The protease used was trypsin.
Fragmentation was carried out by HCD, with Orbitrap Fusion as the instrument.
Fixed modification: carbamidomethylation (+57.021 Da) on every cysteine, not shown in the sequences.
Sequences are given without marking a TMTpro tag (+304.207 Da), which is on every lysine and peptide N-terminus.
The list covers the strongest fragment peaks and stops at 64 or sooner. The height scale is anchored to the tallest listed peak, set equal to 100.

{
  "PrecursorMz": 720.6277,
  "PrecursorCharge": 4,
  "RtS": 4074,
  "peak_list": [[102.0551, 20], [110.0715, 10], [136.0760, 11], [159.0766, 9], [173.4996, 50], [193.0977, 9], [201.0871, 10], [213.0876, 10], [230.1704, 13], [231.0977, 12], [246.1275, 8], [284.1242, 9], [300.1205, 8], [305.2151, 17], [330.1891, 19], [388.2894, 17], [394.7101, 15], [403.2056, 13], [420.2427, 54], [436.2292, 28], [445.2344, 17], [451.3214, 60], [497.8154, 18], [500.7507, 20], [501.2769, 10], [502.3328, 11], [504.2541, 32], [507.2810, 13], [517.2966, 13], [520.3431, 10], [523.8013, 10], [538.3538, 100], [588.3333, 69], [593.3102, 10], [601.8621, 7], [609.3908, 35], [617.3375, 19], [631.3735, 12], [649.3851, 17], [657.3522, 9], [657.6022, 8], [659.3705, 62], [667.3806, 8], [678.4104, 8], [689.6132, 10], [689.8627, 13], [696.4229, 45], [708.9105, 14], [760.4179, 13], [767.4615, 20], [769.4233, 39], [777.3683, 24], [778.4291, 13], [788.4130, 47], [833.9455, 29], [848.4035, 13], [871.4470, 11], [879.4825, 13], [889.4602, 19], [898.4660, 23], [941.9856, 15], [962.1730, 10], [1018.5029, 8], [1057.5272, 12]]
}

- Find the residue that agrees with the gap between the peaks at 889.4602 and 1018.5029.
  Observed 129.0427, residue mass 129.0426, matched to glutamate (E).

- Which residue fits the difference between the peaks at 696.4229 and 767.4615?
  The observed gap, 71.0386, agrees with the residue mass of alanine (A), 71.0371.

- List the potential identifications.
  DPAAETESKEESTEASASK (99%)

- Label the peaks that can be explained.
  102.0551 is immonium E, 159.0766 is internal AS, 201.0871 is internal AE, 213.0876 is internal ET-H2O, 231.0977 is internal ET, 305.2151 is tag ion, 420.2427 is b1, 451.3214 is y1, 517.2966 is b2, 520.3431 is y2-H2O, 538.3538 is y2, 588.3333 is b3, 609.3908 is y3, 631.3735 is a4, 649.3851 is internal ESK, 659.3705 is b4, 678.4104 is y4-H2O, 696.4229 is y4, 760.4179 is b9-H2O++, 767.4615 is y5, 769.4233 is b9++, 778.4291 is internal ESKE, 788.4130 is b5, 833.9455 is b10++, 871.4470 is b6-H2O, 879.4825 is y6-NH3, 889.4602 is b6, 898.4660 is b11++, 941.9856 is b12++, 1018.5029 is b7

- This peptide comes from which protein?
  Signal peptide peptidase (Hm13, Q9D8V0), residues 353 to 371.

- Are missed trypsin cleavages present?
  The chain stayed uncut after K9, which makes 1.

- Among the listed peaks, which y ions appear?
  y1, y2, y3, y4 and y5.